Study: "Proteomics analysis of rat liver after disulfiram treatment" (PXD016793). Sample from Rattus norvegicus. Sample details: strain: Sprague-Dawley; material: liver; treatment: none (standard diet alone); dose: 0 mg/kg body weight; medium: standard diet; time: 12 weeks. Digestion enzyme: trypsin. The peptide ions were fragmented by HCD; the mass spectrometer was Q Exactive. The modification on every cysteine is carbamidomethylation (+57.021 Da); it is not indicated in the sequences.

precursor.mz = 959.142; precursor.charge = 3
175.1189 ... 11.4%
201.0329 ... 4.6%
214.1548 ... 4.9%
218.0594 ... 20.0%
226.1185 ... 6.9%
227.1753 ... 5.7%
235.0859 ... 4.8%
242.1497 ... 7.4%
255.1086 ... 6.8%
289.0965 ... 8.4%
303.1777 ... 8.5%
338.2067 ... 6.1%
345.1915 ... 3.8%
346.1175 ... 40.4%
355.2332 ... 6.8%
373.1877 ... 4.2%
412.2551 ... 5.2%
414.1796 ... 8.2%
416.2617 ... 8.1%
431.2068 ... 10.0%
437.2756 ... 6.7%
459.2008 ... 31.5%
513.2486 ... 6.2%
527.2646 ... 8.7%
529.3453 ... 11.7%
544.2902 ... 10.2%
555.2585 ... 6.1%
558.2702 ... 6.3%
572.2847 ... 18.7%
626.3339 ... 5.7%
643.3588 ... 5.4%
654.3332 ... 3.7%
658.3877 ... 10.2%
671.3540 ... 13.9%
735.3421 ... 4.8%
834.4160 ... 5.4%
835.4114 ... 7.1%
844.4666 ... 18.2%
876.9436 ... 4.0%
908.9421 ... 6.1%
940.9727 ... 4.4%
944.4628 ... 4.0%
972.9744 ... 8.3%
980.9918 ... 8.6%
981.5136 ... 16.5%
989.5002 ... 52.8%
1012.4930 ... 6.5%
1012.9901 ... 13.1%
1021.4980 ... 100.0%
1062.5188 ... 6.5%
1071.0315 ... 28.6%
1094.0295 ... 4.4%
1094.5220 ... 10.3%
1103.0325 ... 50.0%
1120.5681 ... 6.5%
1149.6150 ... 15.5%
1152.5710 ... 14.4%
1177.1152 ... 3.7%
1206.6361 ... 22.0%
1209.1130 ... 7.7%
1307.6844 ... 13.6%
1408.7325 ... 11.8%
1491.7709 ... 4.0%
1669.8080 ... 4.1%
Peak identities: 175.1189 y_1 +R; 303.1777 y_2 +Q; 416.2617 y_3 +L; 529.3453 y_4 +L; 658.3877 y_5 +E; 844.4666 y_6 +W; 1149.6150 y_9 +PAH; 1206.6361 y_10 +G; 1307.6844 y_11 +T; 1408.7325 y_12 +T; 1669.8080 y_14 +NM[+15.9949]; 835.4114 y_14^2; 908.9421 y_15^2 +F; 944.4628 y_16^2 +A; 972.9744 y_17^2 +G; 1021.4980 y_18^2 +P; 1103.0325 y_19^2 +Y; 1152.5710 y_20^2 +V; 1209.1130 y_21^2 +L; 218.0594 b_2 +GC; 346.1175 b_3 +Q; 459.2008 b_4 +L; 572.2847 b_5 +L; 671.3540 b_6 +V; 834.4160 b_7 +Y; 1491.7709 y_13-64; 876.9436 y_15-64^2; 940.9727 y_17-64^2; 989.5002 y_18-64^2; 1012.4930 y_18-18^2; 1012.9901 y_18-17^2; 1071.0315 y_19-64^2; 1094.0295 y_19-18^2; 1094.5220 y_19-17^2; 1120.5681 y_20-64^2; 555.2585 b_5-17; 654.3332 b_6-17; 431.2068 a_4; 544.2902 a_5; 643.3588 a_6; 214.1548 int. QL-28; 226.1185 int. PGA; 227.1753 int. LL; 242.1497 int. QL; 289.0965 int. CQ; 355.2332 int. QLL; 373.1877 int. PGAF
Sequence: GCQLLVYPGAFNM[+15.9949]TTGPAHWELLQR
Match confidence: almost certain
Mods: oxidation on M13
Calculated mass: 2874.3945 Da
Bonds covered: 20 of 24
Protein: Omega-amidase NIT2 (Nit2, Q497B0)
Position in protein: 169-193
Species: Rattus norvegicus
Neutral mass: 2874.404 Da